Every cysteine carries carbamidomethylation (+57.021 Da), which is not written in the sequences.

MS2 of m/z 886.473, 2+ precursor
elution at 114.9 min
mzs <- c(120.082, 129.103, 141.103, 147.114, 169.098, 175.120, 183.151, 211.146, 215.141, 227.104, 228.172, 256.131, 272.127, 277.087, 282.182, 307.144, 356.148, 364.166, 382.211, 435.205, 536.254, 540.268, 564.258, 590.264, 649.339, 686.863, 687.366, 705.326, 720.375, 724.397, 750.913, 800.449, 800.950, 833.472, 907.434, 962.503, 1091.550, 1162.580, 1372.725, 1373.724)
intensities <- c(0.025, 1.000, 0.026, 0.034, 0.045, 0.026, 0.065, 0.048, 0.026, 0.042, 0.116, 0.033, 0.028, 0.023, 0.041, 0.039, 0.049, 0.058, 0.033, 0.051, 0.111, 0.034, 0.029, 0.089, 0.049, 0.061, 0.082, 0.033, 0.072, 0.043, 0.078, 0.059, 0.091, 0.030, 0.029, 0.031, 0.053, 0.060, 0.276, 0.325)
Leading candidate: GDVKPLAEQ[Deamidated]IAITAGCK
Est. probability: 0.99
Molecular formula: C76H130N20O26S | Backbone bonds with an ion: 13 of 16 | Species: Homo sapiens
Interpreted peaks: 129.103 y1-18, 1373.724 y13+i, 1372.725 y13, 536.254 y5, 800.950 y15(2+)+i, 687.366 y13(2+)+i, 750.913 y14(2+), 720.375 y7, 686.863 y13(2+), 1162.580 y11, 800.449 y15(2+), 364.166 y3, 1091.550 y10, 435.205 y4, 649.339 y6, 724.397 b15-18(2+), 282.182 internal-PLA, 307.144 y2, 540.268 internal-PLAEQ[Deamidated], 147.114 y1, 382.211 b4-18, 962.503 y9, 272.127 b3

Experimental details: Sample: Homo sapiens. Recorded for this sample: method: Q Exactive, LC-MS/MS. Protein digestion was performed with trypsin. The data were collected using HCD fragmentation.